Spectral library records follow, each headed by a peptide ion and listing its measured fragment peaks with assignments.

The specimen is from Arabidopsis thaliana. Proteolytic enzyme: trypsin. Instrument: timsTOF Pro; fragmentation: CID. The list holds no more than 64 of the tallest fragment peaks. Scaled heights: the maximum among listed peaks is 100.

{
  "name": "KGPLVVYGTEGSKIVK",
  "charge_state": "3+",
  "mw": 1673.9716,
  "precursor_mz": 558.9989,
  "mz_values": [255.153, 327.253, 367.235, 367.253, 371.736, 386.169, 396.267, 409.294, 432.179, 435.204, 435.275, 439.243, 466.317, 467.342, 487.392, 495.336, 497.292, 523.296, 532.307, 550.297, 567.461, 568.358, 594.407, 614.361, 631.370, 631.422, 637.341, 638.356, 647.277, 653.366, 653.387, 658.407, 679.835, 691.374, 729.487, 743.447, 743.458, 757.465, 758.513, 760.464, 760.495, 761.490, 772.427, 790.446, 814.487, 814.517, 818.423, 833.369, 839.458, 861.510, 862.532, 900.516, 915.569, 918.537, 918.546, 935.500, 1081.616, 1117.552, 1117.608, 1180.679, 1188.659, 1429.802, 1546.904, 1674.999],
  "intensity_values": [9, 7, 8, 6, 11, 9, 23, 7, 9, 6, 8, 6, 7, 18, 7, 66, 11, 11, 12, 9, 7, 10, 100, 11, 8, 52, 7, 7, 16, 19, 22, 11, 7, 25, 8, 10, 10, 9, 13, 25, 8, 13, 9, 21, 32, 8, 7, 14, 15, 10, 8, 8, 7, 61, 8, 10, 11, 18, 86, 7, 6, 12, 18, 48],
  "assignment": ["", "", "", "", "y7-18^2+", "", "b4", "", "", "", "", "", "", "a5", "", "b5", "", "", "y10-18^2+", "", "", "", "b6", "", "y12-18^2+", "y6", "", "", "", "", "", "", "", "", "", "y7-17", "", "b7", "", "y7", "", "", "", "", "b8", "", "", "", "", "y8", "", "y9-18", "", "y9", "", "", "y10", "", "", "y11", "b12", "b14", "y15", "precursor"]
}
Confidence in the match: 0.99